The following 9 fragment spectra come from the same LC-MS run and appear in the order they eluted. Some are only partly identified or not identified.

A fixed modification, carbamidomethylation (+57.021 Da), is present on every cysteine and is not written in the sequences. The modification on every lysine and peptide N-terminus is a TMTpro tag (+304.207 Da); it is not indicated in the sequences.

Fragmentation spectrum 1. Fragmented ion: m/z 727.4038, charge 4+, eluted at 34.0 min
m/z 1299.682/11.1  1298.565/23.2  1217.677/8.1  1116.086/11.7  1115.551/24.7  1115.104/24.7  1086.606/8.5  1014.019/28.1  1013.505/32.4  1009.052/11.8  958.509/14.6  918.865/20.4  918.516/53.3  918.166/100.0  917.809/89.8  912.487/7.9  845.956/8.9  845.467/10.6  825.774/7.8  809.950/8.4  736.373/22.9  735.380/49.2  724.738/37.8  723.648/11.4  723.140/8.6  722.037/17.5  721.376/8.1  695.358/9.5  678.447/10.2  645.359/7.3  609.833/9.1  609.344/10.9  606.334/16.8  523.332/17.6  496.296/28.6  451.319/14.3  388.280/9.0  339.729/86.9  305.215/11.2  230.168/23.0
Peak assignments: 451.319 [y1 +K]; 678.447 [y3 +AR]; 339.729 [y3++]; 496.296 [y6++ +PTD]; 1217.677 [y8 +PE]; 609.344 [y8++]; 1086.606 [y14++]; 724.738 [y14+++]; 606.334 [b3 +TAE]; 735.380 [b4 +E]; 809.950 [b9++]; 845.467 [b10++ +A]; 958.509 [b12++ +PE]; 723.140 [p-NH3++++]; 305.215 [tag ion]
Possible peptides:
1. TAEEPPQEKAPEPTDARK: 90%

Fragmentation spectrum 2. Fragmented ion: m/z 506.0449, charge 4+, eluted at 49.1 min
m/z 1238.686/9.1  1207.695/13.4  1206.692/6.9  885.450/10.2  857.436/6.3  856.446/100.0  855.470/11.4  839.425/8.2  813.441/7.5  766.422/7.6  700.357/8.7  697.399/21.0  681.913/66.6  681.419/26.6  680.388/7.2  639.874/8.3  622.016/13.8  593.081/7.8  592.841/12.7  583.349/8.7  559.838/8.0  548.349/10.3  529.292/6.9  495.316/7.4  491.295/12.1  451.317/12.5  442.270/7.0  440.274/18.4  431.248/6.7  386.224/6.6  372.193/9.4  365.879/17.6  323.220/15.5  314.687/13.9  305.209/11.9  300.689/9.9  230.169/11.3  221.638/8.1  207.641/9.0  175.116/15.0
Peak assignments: 451.317 [y1 +K]; 583.349 [y8++]; 697.399 [y10++ +DL]; 442.270 [b1 +H]; 221.638 [b1++]; 314.687 [b3++ +SV]; 305.209 [tag ion]
Possible peptides:
1. HSVDLIGRPFGSK: 90%

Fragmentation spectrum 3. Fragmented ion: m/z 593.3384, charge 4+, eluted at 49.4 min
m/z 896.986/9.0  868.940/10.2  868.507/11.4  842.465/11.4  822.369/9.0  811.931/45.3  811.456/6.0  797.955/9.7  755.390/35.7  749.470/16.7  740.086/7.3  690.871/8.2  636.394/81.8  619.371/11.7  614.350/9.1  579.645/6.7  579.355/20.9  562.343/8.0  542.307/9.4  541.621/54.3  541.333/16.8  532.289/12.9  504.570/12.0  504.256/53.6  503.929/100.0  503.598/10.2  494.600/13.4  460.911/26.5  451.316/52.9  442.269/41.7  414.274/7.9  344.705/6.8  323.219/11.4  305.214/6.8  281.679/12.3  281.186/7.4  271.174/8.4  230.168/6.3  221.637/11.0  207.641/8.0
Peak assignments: 451.316 [y1 +K]; 636.394 [y3 +NA]; 749.470 [y4 +I]; 442.269 [b1 +H]; 221.637 [b1++]; 541.333 [b2 +V]; 271.174 [b2++]; 619.371 [y3-NH3]; 414.274 [a1]; 305.214 [tag ion]
Possible peptides:
1. HVAMEMKADINAK: 90%

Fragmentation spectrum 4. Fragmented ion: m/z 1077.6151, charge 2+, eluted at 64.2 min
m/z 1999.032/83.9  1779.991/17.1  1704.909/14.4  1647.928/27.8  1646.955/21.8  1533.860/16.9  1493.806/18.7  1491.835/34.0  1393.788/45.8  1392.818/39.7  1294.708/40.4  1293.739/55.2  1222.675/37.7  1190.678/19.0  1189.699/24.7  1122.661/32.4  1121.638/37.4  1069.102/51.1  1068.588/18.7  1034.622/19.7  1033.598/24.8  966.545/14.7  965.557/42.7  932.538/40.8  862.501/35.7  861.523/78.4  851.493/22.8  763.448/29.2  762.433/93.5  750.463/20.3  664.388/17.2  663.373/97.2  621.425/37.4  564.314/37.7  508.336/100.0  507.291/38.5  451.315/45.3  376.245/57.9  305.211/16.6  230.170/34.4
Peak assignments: 451.315 [y1 +K]; 508.336 [y2 +G]; 621.425 [y3 +I]; 750.463 [y4 +E]; 965.557 [y6 +NT]; 1121.638 [y8 +GV]; 1222.675 [y9 +T]; 1293.739 [y10 +A]; 1392.818 [y11 +V]; 1491.835 [y12 +V]; 1647.928 [y14 +GV]; 376.245 [b1 +A]; 507.291 [b2 +M]; 564.314 [b3 +G]; 663.373 [b4 +V]; 762.433 [b5 +V]; 861.523 [b6 +V]; 932.538 [b7 +A]; 1033.598 [b8 +T]; 1189.699 [b10 +GV]; 1069.102 [p-NH3++]; 305.211 [tag ion]
Possible peptides:
1. AMGVVVATGVNTEIGK: 99%

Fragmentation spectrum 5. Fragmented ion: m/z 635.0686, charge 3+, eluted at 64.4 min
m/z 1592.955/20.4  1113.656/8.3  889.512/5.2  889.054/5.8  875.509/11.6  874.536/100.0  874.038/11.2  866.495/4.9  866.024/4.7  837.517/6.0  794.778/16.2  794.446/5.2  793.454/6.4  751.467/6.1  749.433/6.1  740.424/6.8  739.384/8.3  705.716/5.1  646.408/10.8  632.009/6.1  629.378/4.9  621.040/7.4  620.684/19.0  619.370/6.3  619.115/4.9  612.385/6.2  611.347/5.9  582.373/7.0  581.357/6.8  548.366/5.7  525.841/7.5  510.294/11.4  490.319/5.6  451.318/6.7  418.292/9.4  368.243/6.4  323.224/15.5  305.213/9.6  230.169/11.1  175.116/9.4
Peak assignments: 175.116 [y1 +R]; 612.385 [y5]; 740.424 [y6 +Q]; 418.292 [b1 +L]; 490.319 [b3++ +KE]; 525.841 [b4++ +A]; 582.373 [b5++ +L]; 646.408 [b6++ +Q]; 751.467 [b8++ +PL]; 629.378 [p-NH3+++]; 305.213 [tag ion]
Possible peptides:
1. LKEALQPLINR: 90%

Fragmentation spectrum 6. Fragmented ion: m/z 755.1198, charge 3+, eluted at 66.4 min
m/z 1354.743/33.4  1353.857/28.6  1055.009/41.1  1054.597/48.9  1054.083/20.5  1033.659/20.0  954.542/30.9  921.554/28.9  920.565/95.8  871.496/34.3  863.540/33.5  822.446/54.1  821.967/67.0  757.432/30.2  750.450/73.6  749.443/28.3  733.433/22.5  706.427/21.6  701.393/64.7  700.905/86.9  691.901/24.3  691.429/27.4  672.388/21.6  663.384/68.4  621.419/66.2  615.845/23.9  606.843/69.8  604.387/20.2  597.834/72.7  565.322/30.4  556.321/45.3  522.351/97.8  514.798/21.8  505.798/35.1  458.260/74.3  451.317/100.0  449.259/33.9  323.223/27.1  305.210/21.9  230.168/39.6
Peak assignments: 451.317 [y1 +K]; 522.351 [y2 +A]; 621.419 [y3 +V]; 750.450 [y4 +E]; 863.540 [y5 +L]; 920.565 [y6 +G]; 1033.659 [y7 +L]; 604.387 [b3 +TVV]; 691.429 [b4 +S]; 458.260 [b6++ +HS]; 514.798 [b7++ +L]; 565.322 [b8++ +T]; 615.845 [b9++ +T]; 672.388 [b10++ +L]; 700.905 [b11++ +G]; 757.432 [b12++ +L]; 821.967 [b13++ +E]; 871.496 [b14++ +V]; 733.433 [y4-NH3]; 449.259 [b6-H2O++]; 505.798 [b7-H2O++]; 556.321 [b8-H2O++]; 606.843 [b9-H2O++]; 663.384 [b10-H2O++]; 691.901 [b11-H2O++]; 749.443 [p-NH3+++]; 305.210 [tag ion]
Possible peptides:
1. TVVSHSLTTLGLEVAK: 99%

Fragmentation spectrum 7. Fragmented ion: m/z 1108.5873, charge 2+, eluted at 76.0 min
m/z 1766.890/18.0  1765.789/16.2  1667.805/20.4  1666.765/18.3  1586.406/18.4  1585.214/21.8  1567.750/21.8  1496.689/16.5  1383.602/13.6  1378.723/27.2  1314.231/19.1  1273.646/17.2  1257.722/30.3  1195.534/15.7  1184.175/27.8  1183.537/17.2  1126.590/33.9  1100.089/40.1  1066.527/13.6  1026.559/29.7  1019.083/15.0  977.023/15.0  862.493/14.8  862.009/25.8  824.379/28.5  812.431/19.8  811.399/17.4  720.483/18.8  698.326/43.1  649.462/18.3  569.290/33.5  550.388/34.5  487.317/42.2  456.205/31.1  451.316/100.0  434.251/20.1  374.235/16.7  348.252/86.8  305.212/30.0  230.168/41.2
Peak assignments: 451.316 [y1 +K]; 550.388 [y2 +V]; 649.462 [y3 +V]; 720.483 [y4 +A]; 434.251 [b1 +E]; 824.379 [b5]; 1195.534 [b8 +LEE]; 1383.602 [b10 +GM]; 1496.689 [b11 +L]; 1567.750 [b12 +A]; 1100.089 [p-NH3++]; 305.212 [tag ion]
Possible peptides:
1. EMSGDLEEGMLAVVK: 99%

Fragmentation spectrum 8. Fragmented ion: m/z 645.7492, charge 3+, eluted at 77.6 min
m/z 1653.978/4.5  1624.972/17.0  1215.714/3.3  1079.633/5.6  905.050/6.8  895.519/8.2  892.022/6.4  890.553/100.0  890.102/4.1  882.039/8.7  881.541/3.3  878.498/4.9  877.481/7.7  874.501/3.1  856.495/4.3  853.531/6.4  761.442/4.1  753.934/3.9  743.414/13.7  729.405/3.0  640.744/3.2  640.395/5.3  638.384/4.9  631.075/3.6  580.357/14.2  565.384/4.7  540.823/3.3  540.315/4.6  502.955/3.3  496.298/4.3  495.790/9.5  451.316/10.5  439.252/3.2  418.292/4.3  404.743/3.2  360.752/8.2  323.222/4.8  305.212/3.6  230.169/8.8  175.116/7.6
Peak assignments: 175.116 [y1 +R]; 360.752 [y3++ +KL]; 761.442 [b4]; 1215.714 [b8]
Possible peptides:
1. TQLNLLLDKLR: 40%
2. AALRVIRTAVEK: 10%

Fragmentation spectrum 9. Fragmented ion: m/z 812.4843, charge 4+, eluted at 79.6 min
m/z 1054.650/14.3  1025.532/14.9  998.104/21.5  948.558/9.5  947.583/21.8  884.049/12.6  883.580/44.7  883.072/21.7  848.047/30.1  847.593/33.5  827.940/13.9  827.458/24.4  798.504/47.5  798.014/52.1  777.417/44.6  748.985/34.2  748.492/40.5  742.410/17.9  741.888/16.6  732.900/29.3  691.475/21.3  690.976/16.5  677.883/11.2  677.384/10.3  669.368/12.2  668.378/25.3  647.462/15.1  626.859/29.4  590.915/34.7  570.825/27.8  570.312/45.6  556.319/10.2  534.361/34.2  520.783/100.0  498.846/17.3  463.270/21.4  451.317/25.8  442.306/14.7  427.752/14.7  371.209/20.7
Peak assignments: 451.317 [y1 +K]; 442.306 [y2++ +K]; 498.846 [y3++ +I]; 534.361 [y4++ +A]; 590.915 [y5++ +L]; 647.462 [y6++ +I]; 690.976 [y7++ +S]; 748.492 [y8++ +D]; 798.014 [y9++ +V]; 883.072 [y11++ +AV]; 947.583 [y12++ +E]; 998.104 [y13++ +T]; 1054.650 [y14++ +L]; 798.504 [y17+++ +ADV]; 948.558 [y21+++]; 371.209 [b4++]; 427.752 [b5++ +L]; 463.270 [b6++ +A]; 520.783 [b7++ +D]; 570.312 [b8++ +V]; 626.859 [b9++ +L]; 677.384 [b10++ +T]; 741.888 [b11++ +E]; 777.417 [b12++ +A]; 668.378 [b10-H2O++]; 732.900 [b11-H2O++]; 677.883 [b10++ 13C]; 691.475 [y7++ 13C]; 883.580 [y11++ 13C]
Possible peptides:
1. VHAELADVLTEAVVDSILAIKK: 99%

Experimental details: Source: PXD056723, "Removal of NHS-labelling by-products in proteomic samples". The study's record names Homo sapiens and Bos taurus. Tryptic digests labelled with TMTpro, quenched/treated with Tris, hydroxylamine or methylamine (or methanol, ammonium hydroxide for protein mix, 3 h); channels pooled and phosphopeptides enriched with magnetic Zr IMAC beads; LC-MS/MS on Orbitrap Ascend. Sample details: strain: Expi293; material: cell line tryptic peptides; treatment: Tris quench. The peptides result from digestion with trypsin. Instrument: Orbitrap Ascend, HCD.